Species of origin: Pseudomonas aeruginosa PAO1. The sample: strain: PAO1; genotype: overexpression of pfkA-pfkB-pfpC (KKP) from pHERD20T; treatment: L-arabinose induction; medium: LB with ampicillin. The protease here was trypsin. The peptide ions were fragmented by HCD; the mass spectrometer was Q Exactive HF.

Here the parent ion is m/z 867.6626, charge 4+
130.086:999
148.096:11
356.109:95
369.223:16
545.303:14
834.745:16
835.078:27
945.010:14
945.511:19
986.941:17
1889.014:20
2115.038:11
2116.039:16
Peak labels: y3 +PPR = 369.223, b16++ = 986.941
Assignment: Y[+79.9663]HEDEKTVLLDHQGQVPAQGPLTDFAEPPR
Confidence in the match: 0.35
Also possible: YHEDEKT[+79.9663]VLLDHQGQVPAQGPLTDFAEPPR 0.20; YHEDEKTVLLDHQGQVPAQGPLT[+79.9663]DFAEPPR 0.05; anything else 0.40